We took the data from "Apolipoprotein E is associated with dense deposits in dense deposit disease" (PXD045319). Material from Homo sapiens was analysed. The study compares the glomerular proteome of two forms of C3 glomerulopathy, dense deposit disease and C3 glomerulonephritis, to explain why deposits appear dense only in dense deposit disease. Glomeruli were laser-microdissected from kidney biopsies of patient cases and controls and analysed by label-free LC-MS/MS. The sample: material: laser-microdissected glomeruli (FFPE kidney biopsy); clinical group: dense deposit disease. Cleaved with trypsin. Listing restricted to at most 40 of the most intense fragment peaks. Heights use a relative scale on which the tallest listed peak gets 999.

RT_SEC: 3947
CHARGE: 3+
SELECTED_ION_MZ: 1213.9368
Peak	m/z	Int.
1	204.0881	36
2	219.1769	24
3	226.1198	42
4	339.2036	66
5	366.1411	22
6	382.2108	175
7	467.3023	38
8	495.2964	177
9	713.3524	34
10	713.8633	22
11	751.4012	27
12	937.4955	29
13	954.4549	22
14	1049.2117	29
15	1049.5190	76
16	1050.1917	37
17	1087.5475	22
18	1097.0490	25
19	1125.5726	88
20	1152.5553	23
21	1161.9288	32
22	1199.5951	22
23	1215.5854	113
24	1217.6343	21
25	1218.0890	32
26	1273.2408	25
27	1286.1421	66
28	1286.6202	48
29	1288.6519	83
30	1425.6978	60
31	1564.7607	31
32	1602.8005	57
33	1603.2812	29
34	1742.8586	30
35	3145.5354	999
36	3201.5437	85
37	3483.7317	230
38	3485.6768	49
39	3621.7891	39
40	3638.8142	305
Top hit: [+57.0215]-VPQIPFGSSVHIEPYTELYHYSTSVITSSSTR (low)
Peak identities: 751.4012 (y7); 937.4955 (y9); 1125.5726 (y11); 1288.6519 (y12); 1425.6978 (y13); 713.3524 (y13^2); 1286.1421 (y22^2); 3145.5354 (y28); 3483.7317 (y31); 382.2108 (b3); 495.2964 (b4); 1087.5475 (y19-H2O^2); 1152.5553 (y20-NH3^2); 1564.7607 (y28-NH3^2); 467.3023 (a4); 226.1198 (PQ internal); 339.2036 (PQI internal)